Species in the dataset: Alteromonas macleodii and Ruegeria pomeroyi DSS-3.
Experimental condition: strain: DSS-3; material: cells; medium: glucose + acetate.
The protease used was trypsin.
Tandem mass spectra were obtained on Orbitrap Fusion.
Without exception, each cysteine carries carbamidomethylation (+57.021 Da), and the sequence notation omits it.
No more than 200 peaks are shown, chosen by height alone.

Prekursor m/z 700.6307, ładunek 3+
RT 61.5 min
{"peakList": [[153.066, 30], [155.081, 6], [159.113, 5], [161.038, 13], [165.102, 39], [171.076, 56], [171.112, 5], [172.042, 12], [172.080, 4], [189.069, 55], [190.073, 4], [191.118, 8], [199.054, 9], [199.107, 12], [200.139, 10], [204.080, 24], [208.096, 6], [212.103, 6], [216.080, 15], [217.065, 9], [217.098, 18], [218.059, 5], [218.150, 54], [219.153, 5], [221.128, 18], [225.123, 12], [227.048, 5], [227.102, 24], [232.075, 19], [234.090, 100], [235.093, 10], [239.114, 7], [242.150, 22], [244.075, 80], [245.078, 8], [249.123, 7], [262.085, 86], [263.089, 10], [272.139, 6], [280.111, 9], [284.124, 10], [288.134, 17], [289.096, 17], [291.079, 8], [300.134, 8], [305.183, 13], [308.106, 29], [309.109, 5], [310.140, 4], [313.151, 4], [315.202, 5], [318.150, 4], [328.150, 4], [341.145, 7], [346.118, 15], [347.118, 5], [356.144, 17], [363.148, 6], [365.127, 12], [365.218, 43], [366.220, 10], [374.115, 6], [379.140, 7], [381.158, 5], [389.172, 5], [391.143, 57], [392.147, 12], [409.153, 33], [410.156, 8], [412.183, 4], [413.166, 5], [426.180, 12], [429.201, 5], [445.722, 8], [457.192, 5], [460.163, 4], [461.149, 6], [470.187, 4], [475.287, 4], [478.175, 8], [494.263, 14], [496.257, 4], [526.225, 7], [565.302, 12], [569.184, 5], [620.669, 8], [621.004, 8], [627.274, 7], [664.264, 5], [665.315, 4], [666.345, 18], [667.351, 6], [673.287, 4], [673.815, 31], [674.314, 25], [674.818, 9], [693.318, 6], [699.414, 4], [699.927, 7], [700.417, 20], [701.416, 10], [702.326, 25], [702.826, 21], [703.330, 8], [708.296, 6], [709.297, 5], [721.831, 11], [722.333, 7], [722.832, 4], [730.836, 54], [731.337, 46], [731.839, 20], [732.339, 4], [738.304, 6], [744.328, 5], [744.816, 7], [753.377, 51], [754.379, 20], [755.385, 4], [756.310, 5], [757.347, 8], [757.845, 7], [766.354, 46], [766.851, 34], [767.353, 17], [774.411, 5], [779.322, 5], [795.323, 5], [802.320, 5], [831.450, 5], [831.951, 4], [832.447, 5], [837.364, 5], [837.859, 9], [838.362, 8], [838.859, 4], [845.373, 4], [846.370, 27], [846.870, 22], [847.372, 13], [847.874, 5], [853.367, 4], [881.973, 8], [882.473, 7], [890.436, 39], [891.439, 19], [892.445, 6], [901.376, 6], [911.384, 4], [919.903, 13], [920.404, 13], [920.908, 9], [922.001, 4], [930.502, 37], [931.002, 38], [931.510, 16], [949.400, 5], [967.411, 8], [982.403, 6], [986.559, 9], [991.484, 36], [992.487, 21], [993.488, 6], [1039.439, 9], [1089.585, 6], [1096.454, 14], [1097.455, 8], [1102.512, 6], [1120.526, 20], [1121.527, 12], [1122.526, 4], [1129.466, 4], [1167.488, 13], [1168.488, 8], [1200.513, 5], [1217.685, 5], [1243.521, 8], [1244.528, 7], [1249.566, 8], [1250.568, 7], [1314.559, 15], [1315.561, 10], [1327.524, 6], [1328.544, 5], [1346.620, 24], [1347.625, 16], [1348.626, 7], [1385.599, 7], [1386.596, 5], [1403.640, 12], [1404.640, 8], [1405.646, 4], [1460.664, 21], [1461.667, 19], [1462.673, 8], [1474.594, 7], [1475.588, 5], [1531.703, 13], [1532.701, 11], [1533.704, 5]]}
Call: CTFCAGGPEETHSTAEFAK 99%
Share of listed intensity explained: 65% | Backbone bonds with an ion: 16 of 18 | Protein: Formate dehydrogenase, iron-sulfur subunit, putative (SPO1795, Q5LSH3) | Taxon: Ruegeria pomeroyi
Peak annotations: 218.150 y(2), 365.218 y(3), 494.263 y(4), 565.302 y(5), 666.345 y(6), 753.377 y(7), 890.436 y(8), 445.722 y(8)^2, 991.484 y(9), 1120.526 y(10), 1249.566 y(11), 1346.620 y(12), 673.815 y(12)^2, 1403.640 y(13), 702.326 y(13)^2, 1460.664 y(14), 730.836 y(14)^2, 1531.703 y(15), 766.354 y(15)^2, 846.370 y(16)^2, 919.903 y(17)^2, 262.085 b(2), 409.153 b(3), 569.184 b(4), 200.139 y(2)-H2O, 1102.512 y(10)-H2O, 693.318 y(13)-H2O^2, 721.831 y(14)-H2O^2, 757.347 y(15)-H2O^2, 837.364 y(16)-H2O^2, 837.859 y(16)-NH3^2, 911.384 y(17)-NH3^2, 244.075 b(2)-H2O, 391.143 b(3)-H2O, 234.090 a(2), 381.158 a(3), 155.081 int GP, 199.107 int PE-CO, 204.080 int CA-CO, 212.103 int GGP, 221.128 int TF-CO, 227.102 int PE, 232.075 int CA, 239.114 int TH, 249.123 int TF, 280.111 int FC-CO, 284.124 int GPE, 289.096 int CAG, 308.106 int FC, 341.145 int GGPE, 346.118 int CAGG, 356.144 int PEE, 379.140 int FCA, 413.166 int GPEE, 457.192 int PEET, 219.153 y(2) 13C, 235.093 a(2) 13C, 245.078 b(2)-H2O 13C, 263.089 b(2) 13C, 309.109 int FC 13C, 347.118 int CAGG 13C, 366.220 y(3) 13C, 392.147 b(3)-H2O 13C, 410.156 b(3) 13C, 667.351 y(6) 13C, 674.314 y(12)^2 13C, 674.818 y(12)^2 13C2, 702.826 y(13)^2 13C, 703.330 y(13)^2 13C2, 722.333 y(14)-H2O^2 13C, 722.832 y(14)-H2O^2 13C2, 731.337 y(14)^2 13C, 731.839 y(14)^2 13C2, 732.339 y(14)^2 13C3, 754.379 y(7) 13C, 755.385 y(7) 13C2, 757.845 y(15)-H2O^2 13C, 766.851 y(15)^2 13C, 767.353 y(15)^2 13C2, 838.362 y(16)-NH3^2 13C, 838.859 y(16)-NH3^2 13C2, 846.870 y(16)^2 13C, 847.372 y(16)^2 13C2, 847.874 y(16)^2 13C3, 891.439 y(8) 13C, 892.445 y(8) 13C2, 920.404 y(17)^2 13C, 920.908 y(17)^2 13C2, 992.487 y(9) 13C, 993.488 y(9) 13C2, 1121.527 y(10) 13C, 1122.526 y(10) 13C2, 1250.568 y(11) 13C, 1347.625 y(12) 13C, 1348.626 y(12) 13C2, 1404.640 y(13) 13C, 1405.646 y(13) 13C2, 1461.667 y(14) 13C, 1462.673 y(14) 13C2, 1532.701 y(15) 13C, 1533.704 y(15) 13C2